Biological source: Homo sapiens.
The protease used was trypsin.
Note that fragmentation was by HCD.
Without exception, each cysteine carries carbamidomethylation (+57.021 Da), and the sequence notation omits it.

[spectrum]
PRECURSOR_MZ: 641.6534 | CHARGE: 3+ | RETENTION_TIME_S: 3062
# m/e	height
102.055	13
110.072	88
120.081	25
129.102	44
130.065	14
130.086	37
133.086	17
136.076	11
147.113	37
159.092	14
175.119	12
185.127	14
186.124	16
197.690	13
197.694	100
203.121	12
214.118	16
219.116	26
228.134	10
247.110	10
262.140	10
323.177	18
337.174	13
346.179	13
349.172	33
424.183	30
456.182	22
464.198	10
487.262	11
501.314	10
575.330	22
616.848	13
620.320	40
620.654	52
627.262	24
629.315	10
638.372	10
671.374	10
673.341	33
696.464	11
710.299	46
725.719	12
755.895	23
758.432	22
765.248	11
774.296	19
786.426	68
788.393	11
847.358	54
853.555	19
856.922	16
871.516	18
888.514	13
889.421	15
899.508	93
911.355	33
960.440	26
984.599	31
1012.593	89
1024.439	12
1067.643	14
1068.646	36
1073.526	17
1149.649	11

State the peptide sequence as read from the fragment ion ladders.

Since the precursor at m/z 641.6534 has charge 3+, its neutral mass is 1921.938 Da.

We read the y series from the C-terminus, starting from water plus a proton (19.018):
y1 147.113: +128.095 = K
y2 262.140: +115.027 = D
y3 349.172: +87.032 = S
y4 464.198: +115.026 = D
y5 627.262: +163.064 = Y
y6 774.296: +147.034 = M(+15.99)
y7 911.355: +137.059 = H
y8 1024.439: +113.084 = L/I
Beyond the last y ion, up to the whole peptide (MH+): 898.51 = unidentified residues

b series read N-terminus first; origin at a proton (1.007):
b(n) 487.262: +486.255 = unidentified residues
b(n) 673.341: +186.079 = W
b(n) 786.426: +113.085 = L/I
b(n) 899.508: +113.082 = L/I
b(n) 1012.593: +113.085 = L/I
b(n) 1149.649: +137.056 = H

Together the steps give [gap 486.255]WLLLHM[Oxidation]YDSDK, with each open stretch written as its mass. L stands for leucine or isoleucine, which have the same mass.

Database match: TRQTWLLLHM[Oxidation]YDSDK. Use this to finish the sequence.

486.255 = TRQT (calculated 486.255)
The whole peptide comes to 1921.936 Da, against 1921.938 measured.

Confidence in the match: 0.99
Labelled peaks:
147.113  y1
262.140  y2
349.172  y3
464.198  y4
627.262  y5
774.296  y6
911.355  y7
456.182  y7^2
1024.439  y8
487.262  b4
673.341  b5
337.174  b5^2
786.426  b6
899.508  b7
1012.593  b8
1149.649  b9
575.330  b9^2
129.102  y1-H2O
130.086  y1-NH3
710.299  y6-CH4SO
847.358  y7-CH4SO
424.183  y7-CH4SO^2
960.440  y8-CH4SO
1073.526  y9-CH4SO
758.432  a6
871.516  a7
984.599  a8
620.320  prec-CH4SO^3
110.072  Imm-H
136.076  Imm-Y
159.092  Imm-W
620.654  prec-CH4SO^3 13C